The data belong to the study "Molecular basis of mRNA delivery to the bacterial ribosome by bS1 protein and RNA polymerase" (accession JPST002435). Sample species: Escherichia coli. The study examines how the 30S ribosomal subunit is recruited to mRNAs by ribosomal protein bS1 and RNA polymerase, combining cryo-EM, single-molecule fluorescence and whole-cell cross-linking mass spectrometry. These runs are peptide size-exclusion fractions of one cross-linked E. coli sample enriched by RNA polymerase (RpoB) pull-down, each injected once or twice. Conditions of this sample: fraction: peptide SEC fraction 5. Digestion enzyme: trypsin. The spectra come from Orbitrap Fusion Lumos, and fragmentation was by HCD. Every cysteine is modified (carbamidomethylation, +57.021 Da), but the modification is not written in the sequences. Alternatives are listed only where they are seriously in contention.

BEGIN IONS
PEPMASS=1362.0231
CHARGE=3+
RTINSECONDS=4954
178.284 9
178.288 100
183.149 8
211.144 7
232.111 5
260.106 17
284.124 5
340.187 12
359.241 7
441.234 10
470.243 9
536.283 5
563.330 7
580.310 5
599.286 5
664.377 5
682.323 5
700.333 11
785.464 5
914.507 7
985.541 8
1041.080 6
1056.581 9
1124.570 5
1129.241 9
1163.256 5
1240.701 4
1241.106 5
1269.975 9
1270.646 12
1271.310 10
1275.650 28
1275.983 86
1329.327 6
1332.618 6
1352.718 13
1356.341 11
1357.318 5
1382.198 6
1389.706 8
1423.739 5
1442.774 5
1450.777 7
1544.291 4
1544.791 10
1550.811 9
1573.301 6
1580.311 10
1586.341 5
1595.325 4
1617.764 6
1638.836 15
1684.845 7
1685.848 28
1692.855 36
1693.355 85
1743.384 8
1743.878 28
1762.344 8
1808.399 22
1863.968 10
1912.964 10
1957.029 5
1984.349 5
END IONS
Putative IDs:
#1 VCPIETPE(me)GPNIGLINSLSVYAQTNEYGFLETPYRK, 35%
Ion assignments: 232.111 a2 | 260.106 b2 | 470.243 b4 | 563.330 y4 | 599.286 b5 | 664.377 y5 | 682.323 b6-H2O | 700.333 b6 | 1275.650 y34+++ | 1275.983 y34+++ isotope | 1356.341 parent-NH3+++ | 1382.198 y24++ | 1544.291 y27++ | 1544.791 y27++ isotope | 1692.855 y30++ | 1693.355 y30++ isotope | 1743.384 y31++ | 1743.878 y31++ isotope | 1912.964 y34++